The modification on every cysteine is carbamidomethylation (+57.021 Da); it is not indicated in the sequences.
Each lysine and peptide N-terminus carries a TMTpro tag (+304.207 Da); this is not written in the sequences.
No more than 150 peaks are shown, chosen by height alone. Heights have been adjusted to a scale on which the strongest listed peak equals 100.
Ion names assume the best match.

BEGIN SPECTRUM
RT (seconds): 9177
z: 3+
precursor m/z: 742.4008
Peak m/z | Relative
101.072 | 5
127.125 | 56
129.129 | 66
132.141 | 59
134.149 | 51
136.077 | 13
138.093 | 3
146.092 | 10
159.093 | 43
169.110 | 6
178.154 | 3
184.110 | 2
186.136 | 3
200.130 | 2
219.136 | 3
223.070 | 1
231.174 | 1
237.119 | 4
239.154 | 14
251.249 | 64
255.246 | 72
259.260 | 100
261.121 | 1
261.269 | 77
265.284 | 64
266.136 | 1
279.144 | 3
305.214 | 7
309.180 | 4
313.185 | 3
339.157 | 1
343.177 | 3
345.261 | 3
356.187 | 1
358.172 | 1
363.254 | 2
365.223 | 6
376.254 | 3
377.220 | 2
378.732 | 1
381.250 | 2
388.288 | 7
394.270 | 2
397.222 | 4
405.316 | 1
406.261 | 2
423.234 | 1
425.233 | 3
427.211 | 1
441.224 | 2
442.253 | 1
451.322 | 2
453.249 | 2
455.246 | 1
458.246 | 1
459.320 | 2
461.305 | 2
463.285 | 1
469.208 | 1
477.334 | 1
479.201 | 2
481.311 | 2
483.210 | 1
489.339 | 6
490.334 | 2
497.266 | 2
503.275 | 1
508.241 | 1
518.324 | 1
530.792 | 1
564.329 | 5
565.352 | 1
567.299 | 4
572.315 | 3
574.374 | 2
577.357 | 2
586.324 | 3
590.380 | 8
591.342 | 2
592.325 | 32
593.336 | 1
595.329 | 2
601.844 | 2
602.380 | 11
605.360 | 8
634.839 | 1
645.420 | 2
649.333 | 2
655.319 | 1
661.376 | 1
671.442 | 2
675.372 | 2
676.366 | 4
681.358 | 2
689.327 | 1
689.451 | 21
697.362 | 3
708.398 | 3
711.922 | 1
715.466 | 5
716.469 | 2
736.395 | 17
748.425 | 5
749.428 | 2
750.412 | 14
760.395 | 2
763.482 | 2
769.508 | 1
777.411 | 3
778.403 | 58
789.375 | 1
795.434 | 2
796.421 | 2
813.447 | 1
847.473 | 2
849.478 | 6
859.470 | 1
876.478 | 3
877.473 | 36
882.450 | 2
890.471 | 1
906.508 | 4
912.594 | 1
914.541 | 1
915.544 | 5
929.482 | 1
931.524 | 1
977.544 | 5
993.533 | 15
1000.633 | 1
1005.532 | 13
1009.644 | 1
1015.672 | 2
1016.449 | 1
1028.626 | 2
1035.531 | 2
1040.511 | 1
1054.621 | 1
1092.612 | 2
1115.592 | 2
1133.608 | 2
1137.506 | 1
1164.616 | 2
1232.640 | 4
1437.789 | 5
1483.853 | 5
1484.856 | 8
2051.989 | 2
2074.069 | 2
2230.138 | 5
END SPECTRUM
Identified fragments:
m/z 101.072: imm Q
m/z 127.125: reporter ion
m/z 129.129: reporter ion
m/z 132.141: reporter ion
m/z 134.149: reporter ion
m/z 159.093: imm W
m/z 305.214: tag ion
m/z 376.254: b1
m/z 451.322: y1
m/z 463.285: b2
m/z 490.334: y2-H2O
m/z 497.266: y7 2+
m/z 564.329: a3
m/z 592.325: b3
m/z 605.360: y3
m/z 736.395: y4
m/z 750.412: a4
m/z 760.395: b4-H2O
m/z 778.403: b4
m/z 849.478: y5
m/z 859.470: b5-H2O
m/z 877.473: b5
m/z 906.508: y6
m/z 993.533: y7
m/z 1005.532: b6
m/z 1092.612: y8
m/z 1115.592: b7-H2O
m/z 1133.608: b7
m/z 1232.640: b8
Peptide call: ASEWVQQVSGLMD[-18.0106]GK, 90%
Mods: dehydration on D13 | Error: -0.1 ppm | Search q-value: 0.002 | Source protein: Alanine--tRNA ligase (Aars1, G3IG23) | Taxon: Cricetulus griseus

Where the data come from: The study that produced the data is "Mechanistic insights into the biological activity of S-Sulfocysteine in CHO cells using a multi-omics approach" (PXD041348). Organism of origin: Cricetulus griseus. Experimental condition: run type: fraction series; strain: CHO-K1 GS; material: cells; extract: tryptic peptides, high pH reversed-phase fraction; fraction: fraction 3. Digestion of the proteins employed trypsin. Acquisition was done on timsTOF Pro.